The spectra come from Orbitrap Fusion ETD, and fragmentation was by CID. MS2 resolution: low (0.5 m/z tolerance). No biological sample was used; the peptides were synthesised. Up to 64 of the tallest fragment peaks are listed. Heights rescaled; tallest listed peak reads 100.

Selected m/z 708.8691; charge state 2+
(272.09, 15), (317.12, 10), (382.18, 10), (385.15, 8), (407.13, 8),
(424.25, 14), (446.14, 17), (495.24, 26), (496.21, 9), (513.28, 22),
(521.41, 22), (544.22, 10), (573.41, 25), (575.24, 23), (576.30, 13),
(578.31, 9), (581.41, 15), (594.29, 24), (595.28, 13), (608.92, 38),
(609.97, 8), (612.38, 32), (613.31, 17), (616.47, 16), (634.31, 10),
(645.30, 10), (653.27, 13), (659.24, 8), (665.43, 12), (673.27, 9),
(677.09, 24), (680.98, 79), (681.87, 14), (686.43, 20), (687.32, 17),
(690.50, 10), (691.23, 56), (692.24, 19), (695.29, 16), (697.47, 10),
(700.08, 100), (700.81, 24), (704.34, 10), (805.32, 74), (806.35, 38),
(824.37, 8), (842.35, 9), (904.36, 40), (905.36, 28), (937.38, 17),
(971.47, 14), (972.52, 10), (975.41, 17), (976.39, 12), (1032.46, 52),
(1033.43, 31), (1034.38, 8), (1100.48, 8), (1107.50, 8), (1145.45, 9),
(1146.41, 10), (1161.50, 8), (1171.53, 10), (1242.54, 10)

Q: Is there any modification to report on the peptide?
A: Negative.

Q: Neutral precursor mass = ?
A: 1415.724 Da, where the mass equals 2 times (m/z − 1.00728).

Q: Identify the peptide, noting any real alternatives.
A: SLALGAVTEEEAAR
Reliability: 0.99

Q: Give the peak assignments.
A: {"317.12": "y3", "446.14": "y4", "575.24": "y5", "704.34": "y6", "805.32": "y7", "904.36": "y8", "975.41": "y9", "1032.46": "y10", "1145.45": "y11", "573.41": "y11²⁺", "608.92": "y12²⁺", "665.43": "y13²⁺", "272.09": "b3", "385.15": "b4", "513.28": "b6", "612.38": "b7", "842.35": "b9", "971.47": "b10", "1100.48": "b11", "1171.53": "b12", "1242.54": "b13", "424.25": "b5-H2O", "495.24": "b6-H2O", "594.29": "b7-H2O", "695.29": "b8-H2O", "824.37": "b9-H2O", "700.08": "precursor-H2O²⁺", "496.21": "b6-H2O 13C", "613.31": "b7 13C", "806.35": "y7 13C", "905.36": "y8 13C", "972.52": "b10 13C", "976.39": "y9 13C", "1033.43": "y10 13C"}

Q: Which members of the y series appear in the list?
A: y3, y4, y5, y6, y7, y8, y9, y10, y11, y12 and y13.

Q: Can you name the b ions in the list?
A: b3, b4, b6, b7, b9, b10, b11, b12 and b13.

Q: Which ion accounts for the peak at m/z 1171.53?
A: m/z 1171.53 is due to b12, that is, the first 12 residues (SLALGAVTEEEA), charge 1+.

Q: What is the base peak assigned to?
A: The ion observed at m/z 700.08 is precursor-H2O²⁺. It represents the whole peptide after loss of water.